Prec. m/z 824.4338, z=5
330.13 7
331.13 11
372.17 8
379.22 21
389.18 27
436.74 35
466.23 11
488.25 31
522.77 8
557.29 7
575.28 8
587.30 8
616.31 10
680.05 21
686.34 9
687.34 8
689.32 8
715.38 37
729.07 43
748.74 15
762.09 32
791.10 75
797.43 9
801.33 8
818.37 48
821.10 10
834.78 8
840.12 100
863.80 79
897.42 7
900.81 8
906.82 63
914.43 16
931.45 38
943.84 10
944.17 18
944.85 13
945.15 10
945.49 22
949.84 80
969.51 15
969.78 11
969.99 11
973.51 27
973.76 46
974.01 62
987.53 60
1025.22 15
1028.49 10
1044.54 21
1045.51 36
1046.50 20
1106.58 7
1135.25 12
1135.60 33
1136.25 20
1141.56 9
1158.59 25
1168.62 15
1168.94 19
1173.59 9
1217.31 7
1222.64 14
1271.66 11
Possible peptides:
1. NLPQYVSNELLEEAFSVFGQVERAVVIVDDRGRPSGK (fairly confident)
Molecular formula: C182H289N51O58 | Calculated mass: 4117.1233 Da | Precursor mass error: +2.3 ppm | Intensity explained: 60% | Bond coverage: 15 of 36 | From protein: Non-POU domain-containing octamer-binding protein (NONO, Q15233) | Protein positions: 154-190 | Measured neutral mass: 4117.133 Da | Residues whose order the peaks leave open: N1-Q4, S7-E9, G19-D29, R31-K37
Explained peaks:
- internal EEA, 330.13
- internal SNE, 331.13
- y7++, 379.22
- internal PQY, 389.18
- y8++, 436.74
- internal PQYV, 488.25
- internal PQYVS, 575.28
- b5, 616.31
- y19+++, 680.05
- internal PQYVSN, 689.32
- b6, 715.38
- y20+++, 729.07
- y21+++, 762.09
- y22+++, 791.10
- y23+++, 840.12
- y24+++, 863.80
- y25+++, 906.82
- y26+++, 949.84
- y27+++, 987.53
- y28+++, 1025.22
- b9, 1045.51
- y31+++, 1135.25
- y31+++ isotope, 1135.60
- b10-NH3, 1141.56
- b10, 1158.59
- y33+++, 1222.64
- b11, 1271.66

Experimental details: Origin (species): Homo sapiens. Sample details: strain: U2OS; treatment: hydroxyurea; time: 24 h; extract: His10-SUMO-2 conjugate purification (denaturing). Enzyme used for proteolysis: trypsin. Frag. method: HCD.